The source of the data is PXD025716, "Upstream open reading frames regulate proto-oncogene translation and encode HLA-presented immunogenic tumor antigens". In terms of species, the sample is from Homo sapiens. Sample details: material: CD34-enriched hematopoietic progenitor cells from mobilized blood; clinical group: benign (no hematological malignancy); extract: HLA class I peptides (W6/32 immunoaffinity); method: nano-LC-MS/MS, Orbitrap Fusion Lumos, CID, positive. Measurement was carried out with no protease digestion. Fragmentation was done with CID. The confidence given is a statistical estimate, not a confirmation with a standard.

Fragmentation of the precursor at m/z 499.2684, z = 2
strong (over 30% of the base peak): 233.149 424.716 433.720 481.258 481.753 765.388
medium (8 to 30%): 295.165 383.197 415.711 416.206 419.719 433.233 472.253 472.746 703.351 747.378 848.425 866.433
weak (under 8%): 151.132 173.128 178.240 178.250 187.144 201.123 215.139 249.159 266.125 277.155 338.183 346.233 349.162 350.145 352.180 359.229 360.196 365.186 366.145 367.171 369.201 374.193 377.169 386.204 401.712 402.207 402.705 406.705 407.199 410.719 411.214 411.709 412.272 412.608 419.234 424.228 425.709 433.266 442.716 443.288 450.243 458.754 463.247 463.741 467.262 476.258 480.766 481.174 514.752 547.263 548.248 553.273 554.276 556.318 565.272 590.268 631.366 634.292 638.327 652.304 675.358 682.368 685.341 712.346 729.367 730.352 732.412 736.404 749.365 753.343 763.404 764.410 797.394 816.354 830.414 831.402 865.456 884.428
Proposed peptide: QHTPTSITL
Assignment confidence: firm
Chemical formula: C43H72N12O15; Calculated mass: 996.5240 Da; Precursor mass error: -1.8 ppm; Matched intensity: 56%; Precursor neutral mass: 996.522 Da
Peak labels: {"b7": 765.39, "b8²⁺": 433.72, "b8-H2O²⁺": 424.72, "y2": 233.15, "b7-H2O": 747.38, "b8": 866.43, "b8-H2O": 848.43, "b7²⁺": 383.20, "y6": 631.37, "b7-H2O²⁺": 374.19, "y2-H2O": 215.14, "b6": 652.30, "b5": 565.27, "y3": 346.23, "b3": 367.17, "b6-H2O": 634.29, "y4": 433.27, "y7": 732.41, "b5-H2O": 547.26, "b2": 266.13, "b5-NH3": 548.25, "b3-NH3": 350.15, "int. SI": 201.12, "b3-H2O": 349.16, "int. SI-CO": 173.13}